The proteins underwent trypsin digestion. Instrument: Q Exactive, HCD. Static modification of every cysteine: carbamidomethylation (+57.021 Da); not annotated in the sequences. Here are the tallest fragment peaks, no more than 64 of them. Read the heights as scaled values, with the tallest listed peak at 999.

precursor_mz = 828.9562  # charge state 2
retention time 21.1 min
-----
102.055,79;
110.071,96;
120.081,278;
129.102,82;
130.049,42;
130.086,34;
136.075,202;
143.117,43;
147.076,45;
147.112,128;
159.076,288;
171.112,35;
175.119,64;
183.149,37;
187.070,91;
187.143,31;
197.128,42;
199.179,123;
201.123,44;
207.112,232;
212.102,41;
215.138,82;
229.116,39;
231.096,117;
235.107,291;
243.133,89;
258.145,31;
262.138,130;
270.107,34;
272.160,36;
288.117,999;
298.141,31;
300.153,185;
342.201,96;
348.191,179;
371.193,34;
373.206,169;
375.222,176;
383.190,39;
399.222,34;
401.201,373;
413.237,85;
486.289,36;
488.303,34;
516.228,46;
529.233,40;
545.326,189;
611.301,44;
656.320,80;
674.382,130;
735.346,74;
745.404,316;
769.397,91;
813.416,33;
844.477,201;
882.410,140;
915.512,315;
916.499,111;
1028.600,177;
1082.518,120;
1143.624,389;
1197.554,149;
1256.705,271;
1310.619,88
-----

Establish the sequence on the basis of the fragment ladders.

The precursor is at m/z 828.9562, its charge is 2+, and its neutral mass is 1655.898 Da.

The y series goes from the C-terminus, and its starting value is water plus a proton (19.018):
y1 147.112: +128.094 = K
y2 262.138: +115.026 = D
y3 375.222: +113.084 = L/I
y4 488.303: +113.081 = L/I
y5 545.326: +57.023 = G
y7 745.404: +200.078 = a gap that fits A + E (order open)
y8 844.477: +99.073 = V
y9 915.512: +71.035 = A
y10 1028.600: +113.088 = L/I
y11 1143.624: +115.024 = D
y12 1256.705: +113.081 = L/I
From: last y ion; to: whole peptide (MH+); difference: 400.20 = residues not identified by this step

Beginning at a proton (1.007), read the b ions from the N-terminus:
b2 159.076: +158.069 = a gap that fits A + S, or G + T (order open)
b3 288.117: +129.041 = E
b4 401.201: +113.084 = L/I

These singly charged ions give only part of the sequence: (158.069 Da)ELLDLAV(200.078 Da)GLLDK. Read L as L or I.

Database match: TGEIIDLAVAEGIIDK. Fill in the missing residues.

TG weighs 158.069, for the gap of 158.069.
AE weighs 200.080, for the gap of 200.078.
Its calculated mass is 1655.898 Da, and the precursor gives 1655.898.

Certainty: secure, 99%
Annotated peaks: 102.055 = imm E; 129.102 = y1-H2O; 130.086 = y1-NH3; 143.117 = int AV-CO; 147.112 = y1; 159.076 = b2; 171.112 = int AV; 187.070 = int GE; 201.123 = int ID-CO; 215.138 = int EI-CO; 229.116 = int ID; 243.133 = int EI; 262.138 = y2; 270.107 = b3-H2O; 288.117 = b3; 300.153 = int GEI; 342.201 = int IID; 371.193 = int AVAE; 373.206 = a4; 375.222 = y3; 383.190 = b4-H2O; 399.222 = int DLAV; 401.201 = b4; 413.237 = int GEII; 488.303 = y4; 545.326 = y5; 611.301 = b6-H2O; 745.404 = y7; 844.477 = y8; 915.512 = y9; 1028.600 = y10; 1143.624 = y11; 1256.705 = y12